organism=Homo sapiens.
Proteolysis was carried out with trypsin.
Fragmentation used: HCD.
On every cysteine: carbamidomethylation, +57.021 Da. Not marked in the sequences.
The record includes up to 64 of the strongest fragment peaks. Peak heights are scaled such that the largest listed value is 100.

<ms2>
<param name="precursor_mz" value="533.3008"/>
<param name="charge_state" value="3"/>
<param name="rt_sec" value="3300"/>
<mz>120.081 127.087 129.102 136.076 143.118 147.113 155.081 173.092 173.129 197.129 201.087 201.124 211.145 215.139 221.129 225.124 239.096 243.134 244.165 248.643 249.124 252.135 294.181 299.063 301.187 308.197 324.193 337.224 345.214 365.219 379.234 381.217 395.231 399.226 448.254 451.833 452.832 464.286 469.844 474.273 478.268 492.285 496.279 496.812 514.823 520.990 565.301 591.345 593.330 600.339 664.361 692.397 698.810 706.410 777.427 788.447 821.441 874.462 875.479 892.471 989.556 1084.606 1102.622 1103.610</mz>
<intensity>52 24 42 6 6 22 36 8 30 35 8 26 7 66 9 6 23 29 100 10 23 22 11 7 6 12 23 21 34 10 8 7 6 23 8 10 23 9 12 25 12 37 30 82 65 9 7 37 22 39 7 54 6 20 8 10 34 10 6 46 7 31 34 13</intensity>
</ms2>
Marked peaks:
- F immonium, 120.081
- internal-GP-CO, 127.087
- y1-H2O, 129.102
- y1, 147.113
- internal-GP, 155.081
- internal-AE-CO, 173.092
- internal-TV-CO, 173.129
- internal-AE, 201.087
- internal-TV, 201.124
- internal-PL, 211.145
- a2, 215.139
- internal-FT-CO, 221.129
- b2-H2O, 225.124
- b2, 243.134
- y2, 244.165
- internal-FT, 249.124
- internal-GPP, 252.135
- internal-PPL, 308.197
- b3-H2O, 324.193
- y3, 345.214
- internal-GPPL, 365.219
- internal-PPLA, 379.234
- b4-H2O, 381.217
- b4, 399.226
- y4-H2O, 474.273
- b5-H2O, 478.268
- y4, 492.285
- b5, 496.279
- y5, 591.345
- b6, 593.330
- y11²⁺, 600.339
- y6, 692.397
- b7, 706.410
- y7, 821.441
- y8-H2O, 874.462
- y8, 892.471
- y10-H2O, 1084.606
- y10, 1102.622
Assignment: ELVGPPLAETVFTPK 0.99
Bonds covered: 12 of 14
Protein: E3 SUMO-protein ligase RanBP2 (RANBP2, P49792)
Position in protein: 1384-1398
Species: Homo sapiens
Order not shown by the fragments: E1-L2, V3-G4